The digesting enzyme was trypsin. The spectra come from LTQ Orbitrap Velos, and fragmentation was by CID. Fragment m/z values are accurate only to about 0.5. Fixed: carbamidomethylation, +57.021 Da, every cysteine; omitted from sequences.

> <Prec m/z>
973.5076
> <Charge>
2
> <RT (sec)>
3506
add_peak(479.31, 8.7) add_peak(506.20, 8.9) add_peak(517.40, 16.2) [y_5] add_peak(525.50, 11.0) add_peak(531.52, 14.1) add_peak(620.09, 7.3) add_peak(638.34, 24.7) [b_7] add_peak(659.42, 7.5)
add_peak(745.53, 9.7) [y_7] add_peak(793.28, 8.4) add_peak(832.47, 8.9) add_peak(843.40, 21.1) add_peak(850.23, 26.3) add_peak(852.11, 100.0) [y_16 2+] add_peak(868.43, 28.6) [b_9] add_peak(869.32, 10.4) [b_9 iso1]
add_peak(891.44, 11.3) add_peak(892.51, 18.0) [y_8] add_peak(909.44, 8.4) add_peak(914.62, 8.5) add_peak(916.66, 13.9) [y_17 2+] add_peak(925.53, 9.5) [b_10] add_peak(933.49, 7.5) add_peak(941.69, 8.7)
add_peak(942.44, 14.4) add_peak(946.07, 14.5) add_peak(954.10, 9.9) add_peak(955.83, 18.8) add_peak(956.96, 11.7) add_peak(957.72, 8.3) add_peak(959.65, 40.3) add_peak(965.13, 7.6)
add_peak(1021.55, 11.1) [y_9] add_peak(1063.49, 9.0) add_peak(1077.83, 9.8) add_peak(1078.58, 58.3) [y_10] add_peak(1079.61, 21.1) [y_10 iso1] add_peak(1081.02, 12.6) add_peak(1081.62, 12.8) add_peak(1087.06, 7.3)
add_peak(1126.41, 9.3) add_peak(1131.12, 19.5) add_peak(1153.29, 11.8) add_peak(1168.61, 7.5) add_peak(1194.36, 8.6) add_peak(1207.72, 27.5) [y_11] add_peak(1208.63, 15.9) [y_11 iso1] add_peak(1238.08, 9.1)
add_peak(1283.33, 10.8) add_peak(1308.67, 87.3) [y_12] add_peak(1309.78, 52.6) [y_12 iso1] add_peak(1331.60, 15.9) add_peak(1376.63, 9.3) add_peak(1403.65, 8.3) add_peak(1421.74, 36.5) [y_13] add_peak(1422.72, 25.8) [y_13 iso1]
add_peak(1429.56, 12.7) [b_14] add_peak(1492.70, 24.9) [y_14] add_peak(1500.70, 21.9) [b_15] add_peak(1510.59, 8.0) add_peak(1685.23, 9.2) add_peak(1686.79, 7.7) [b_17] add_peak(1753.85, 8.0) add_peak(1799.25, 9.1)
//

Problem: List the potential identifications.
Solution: GGEPIALTEGEFEVASVLK
Estimated probability: 99%